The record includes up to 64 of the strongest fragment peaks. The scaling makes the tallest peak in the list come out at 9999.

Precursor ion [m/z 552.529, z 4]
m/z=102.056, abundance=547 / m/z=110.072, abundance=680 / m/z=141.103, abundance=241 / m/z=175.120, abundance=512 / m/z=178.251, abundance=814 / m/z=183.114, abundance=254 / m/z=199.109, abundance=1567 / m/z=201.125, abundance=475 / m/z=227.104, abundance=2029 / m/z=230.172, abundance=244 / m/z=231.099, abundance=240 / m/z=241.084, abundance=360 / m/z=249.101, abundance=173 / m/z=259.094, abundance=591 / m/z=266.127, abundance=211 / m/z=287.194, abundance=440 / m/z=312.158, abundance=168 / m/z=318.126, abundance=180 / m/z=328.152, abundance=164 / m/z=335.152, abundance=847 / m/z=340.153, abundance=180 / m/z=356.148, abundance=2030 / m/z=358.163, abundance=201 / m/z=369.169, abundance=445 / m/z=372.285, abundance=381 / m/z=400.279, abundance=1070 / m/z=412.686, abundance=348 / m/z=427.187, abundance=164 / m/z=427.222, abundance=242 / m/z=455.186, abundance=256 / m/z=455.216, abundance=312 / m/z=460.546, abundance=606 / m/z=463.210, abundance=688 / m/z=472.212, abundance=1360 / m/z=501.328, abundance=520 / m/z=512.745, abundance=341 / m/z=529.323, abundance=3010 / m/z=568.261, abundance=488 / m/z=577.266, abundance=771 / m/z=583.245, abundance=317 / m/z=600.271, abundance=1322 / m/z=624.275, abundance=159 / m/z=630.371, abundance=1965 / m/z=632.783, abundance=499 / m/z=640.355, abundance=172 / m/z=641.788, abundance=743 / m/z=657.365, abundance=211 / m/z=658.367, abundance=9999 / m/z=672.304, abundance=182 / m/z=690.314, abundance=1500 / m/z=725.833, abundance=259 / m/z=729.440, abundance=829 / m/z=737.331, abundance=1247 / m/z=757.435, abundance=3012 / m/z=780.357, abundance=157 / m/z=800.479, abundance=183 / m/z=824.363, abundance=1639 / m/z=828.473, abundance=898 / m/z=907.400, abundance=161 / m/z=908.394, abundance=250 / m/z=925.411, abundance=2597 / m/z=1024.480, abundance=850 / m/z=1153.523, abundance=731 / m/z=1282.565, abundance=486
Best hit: [+229.1629]-GLEEVAPEEVTSHQHC[+57.0215]R, probability 99%
Formula: C89[13C]4H148N27[15N]O32S
Share of listed intensity explained: 95%
Bond coverage: 16 of 16
From protein: Methyl-accepting chemotaxis sensory transducer (Dhaf_4430, B8FVN3)
Organism: Desulfitobacterium hafniense
Assigned peaks:
y(1)	175.120
y(2)	335.152
y(3)	472.212
y(4)	600.271
y(5)	737.331
y(5)²⁺	369.169
y(6)	824.363
y(6)²⁺	412.686
y(7)	925.411
y(7)²⁺	463.210
y(8)	1024.480
y(8)²⁺	512.745
y(9)	1153.523
y(9)²⁺	577.266
y(10)	1282.565
y(10)²⁺	641.788
y(11)²⁺	690.314
y(11)³⁺	460.546
y(12)²⁺	725.833
b(1)	287.194
b(2)	400.279
b(3)	529.323
b(4)	658.367
b(5)	757.435
b(6)	828.473
y(2)-NH3	318.126
y(3)-NH3	455.186
y(4)-NH3	583.245
y(7)-H2O	907.400
y(7)-NH3	908.394
y(9)-H2O²⁺	568.261
y(10)-H2O²⁺	632.783
b(4)-H2O	640.355
a(2)	372.285
a(3)	501.328
a(4)	630.371
a(5)	729.440
a(6)	800.479
VT-H2O internal	183.114
PE-CO internal	199.109
VT internal	201.125
PE internal	227.104
EE-CO internal	231.099
EE-H2O internal	241.084
EE internal	259.094
HQ internal	266.127
EEV-H2O internal	340.153
PEE internal	356.148
EEV internal	358.163
APEE internal	427.187
PEEV internal	455.216
E immonium	102.056
H immonium	110.072
intact tag	230.172

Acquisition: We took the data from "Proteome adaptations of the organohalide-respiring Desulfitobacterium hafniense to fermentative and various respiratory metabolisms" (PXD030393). The sample was taken from Desulfitobacterium hafniense DCB-2. Recorded for this sample: strain: DCB-2; material: cells; extract: OFF-Gel peptide fraction; fraction: 03. Peptides were generated by digestion with trypsin. The mass spectrometer used was Orbitrap Fusion Lumos, with HCD as the fragmentation method.